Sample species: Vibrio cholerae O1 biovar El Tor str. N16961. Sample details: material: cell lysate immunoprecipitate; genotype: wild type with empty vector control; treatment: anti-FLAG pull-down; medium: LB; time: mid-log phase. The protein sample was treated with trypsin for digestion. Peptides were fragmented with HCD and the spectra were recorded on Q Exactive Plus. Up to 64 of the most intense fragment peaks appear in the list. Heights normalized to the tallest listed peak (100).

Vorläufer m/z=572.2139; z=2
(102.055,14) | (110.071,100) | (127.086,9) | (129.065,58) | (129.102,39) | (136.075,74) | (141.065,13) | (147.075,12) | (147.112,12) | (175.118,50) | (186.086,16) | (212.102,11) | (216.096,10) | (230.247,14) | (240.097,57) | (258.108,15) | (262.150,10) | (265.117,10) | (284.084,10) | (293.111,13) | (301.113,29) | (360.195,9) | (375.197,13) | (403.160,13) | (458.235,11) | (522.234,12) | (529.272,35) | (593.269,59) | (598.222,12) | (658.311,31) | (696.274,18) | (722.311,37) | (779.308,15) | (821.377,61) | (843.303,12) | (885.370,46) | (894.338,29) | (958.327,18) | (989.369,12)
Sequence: ANDM[Oxidation]NEM[Oxidation]MR, 0.55; or ANDM[Oxidation]NEMM[Oxidation]R, 0.40
Protein match: Cytochrome c4 (VC_0112, Q9KVM9)
Residues: 193-201
Species: Vibrio cholerae
Precursor neutral mass: 1142.413 Da
Assignments under the best match: 102.055 imm(E), 175.118 y1, 186.086 b2, 284.084 b3-NH3, 301.113 b3, 696.274 y5, 779.308 y6-CH4SO, 843.303 y6, 894.338 y7-CH4SO, 958.327 y7